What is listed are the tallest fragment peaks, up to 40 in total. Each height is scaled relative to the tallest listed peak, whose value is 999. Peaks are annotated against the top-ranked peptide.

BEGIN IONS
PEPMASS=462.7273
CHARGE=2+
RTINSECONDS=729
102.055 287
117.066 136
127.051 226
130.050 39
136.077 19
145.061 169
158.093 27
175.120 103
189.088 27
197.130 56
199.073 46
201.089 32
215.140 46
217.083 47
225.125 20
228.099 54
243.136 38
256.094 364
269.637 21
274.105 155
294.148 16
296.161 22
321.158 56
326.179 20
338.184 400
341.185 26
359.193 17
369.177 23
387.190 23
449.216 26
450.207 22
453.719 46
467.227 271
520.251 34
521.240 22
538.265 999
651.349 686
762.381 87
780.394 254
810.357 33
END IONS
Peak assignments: 175.12 = y1+, 338.18 = y2+, 467.23 = y3+, 538.27 = y4+, 269.64 = y4++, 651.35 = y5+, 326.18 = y5++, 780.39 = y6+, 145.06 = b2+, 274.11 = b3+, 387.19 = b4+, 158.09 = y1-NH3+, 321.16 = y2-NH3+, 449.22 = y3-H2O+, 520.25 = y4-H2O+, 521.24 = y4-NH3+, 762.38 = y6-H2O+, 127.05 = b2-H2O+, 256.09 = b3-H2O+, 369.18 = b4-H2O+, 117.07 = a2+, 359.19 = a4+, 453.72 = precursor-H2O++, 189.09 = int(SE-CO), 199.07 = int(SE-H2O), 201.09 = int(AE), 215.14 = int(EL-CO), 217.08 = int(SE), 225.13 = int(EL-H2O), 243.14 = int(EL), 102.06 = immonium E, 136.08 = immonium Y
What it could be:
  GSELAEYR (very high, 99%)
Mods: none
Mass error: +5.6 ppm
Bond coverage: 6 of 7
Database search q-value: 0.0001
Protein's organism: Acididesulfobacillus acetoxydans
Observed mass: 923.440 Da

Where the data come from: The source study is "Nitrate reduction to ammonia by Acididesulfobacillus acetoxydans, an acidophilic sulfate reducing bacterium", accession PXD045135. Source species: Acididesulfobacillus acetoxydans. Experimental condition: strain: DSM 29876; material: cells; medium: anoxic basal medium with glycerol and yeast extract; time: mid-exponential phase; treatment: sulfate as electron acceptor (20 mM sulfate). Peptides were generated by digestion with trypsin. Instrument: Orbitrap Exploris 480; fragmentation: HCD.